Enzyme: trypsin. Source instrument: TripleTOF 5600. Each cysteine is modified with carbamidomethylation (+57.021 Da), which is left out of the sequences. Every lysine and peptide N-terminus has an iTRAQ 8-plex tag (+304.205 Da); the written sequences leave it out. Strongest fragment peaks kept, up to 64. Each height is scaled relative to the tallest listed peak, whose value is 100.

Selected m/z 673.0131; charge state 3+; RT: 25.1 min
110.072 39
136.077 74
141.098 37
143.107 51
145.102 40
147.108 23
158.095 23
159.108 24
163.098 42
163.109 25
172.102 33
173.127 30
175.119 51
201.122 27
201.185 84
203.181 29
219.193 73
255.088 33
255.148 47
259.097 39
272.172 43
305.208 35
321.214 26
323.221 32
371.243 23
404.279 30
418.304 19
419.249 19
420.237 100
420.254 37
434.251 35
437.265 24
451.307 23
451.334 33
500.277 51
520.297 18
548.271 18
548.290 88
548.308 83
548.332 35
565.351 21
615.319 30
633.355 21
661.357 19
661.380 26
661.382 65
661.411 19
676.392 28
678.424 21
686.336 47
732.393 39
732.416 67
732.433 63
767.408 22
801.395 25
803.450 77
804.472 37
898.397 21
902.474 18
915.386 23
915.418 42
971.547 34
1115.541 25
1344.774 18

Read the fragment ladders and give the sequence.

The precursor's neutral mass is 2016.017 Da, given m/z 673.0131 and charge 3+.

y ladder as read from the C-terminus, with water plus a proton (19.018) as the base:
y1 175.119: +156.101 = R
y2 272.172: +97.053 = P
y3 371.243: +99.071 = V
y4 500.277: +129.034 = E
y5 615.319: +115.042 = D
y ion 915.418: +300.099 = residues left unassigned
y ion 1115.541: +200.123 = a gap, perhaps L/I + S, or T + V
MH+ minus the last y ion: 901.48 = residues left unassigned

We read the b series from the N-terminus, starting from a proton (1.007):
b1 420.237: +419.230 = D with the terminal +304.21
b2 548.290: +128.053 = Q
b3 661.382: +113.092 = L/I
b4 732.416: +71.034 = A
b5 803.450: +71.034 = A

Across the two ladders, b 803.450 to the complement of y 1115.541: 99.04 = V

These steps get as far as DQLAAV[200.123][300.099]DEVPR, leaving the gaps open. Mass does not tell L from I, so L stands for either.

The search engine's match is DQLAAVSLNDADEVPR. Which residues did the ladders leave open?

Gap 200.123 -> SL (200.116)
Gap 300.099 -> NDA (300.107)
Calculated mass 2016.043 Da; observed 2016.017 Da.

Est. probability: 99%
What each peak is: 175.119 y1, 272.172 y2, 371.243 y3, 500.277 y4, 615.319 y5, 686.336 y6, 915.418 y8, 1115.541 y10, 420.237 b1, 548.290 b2, 661.382 b3, 732.416 b4, 803.450 b5, 158.095 y1-17, 255.148 y2-17, 898.397 y8-17, 971.547 b7-18, 520.297 a2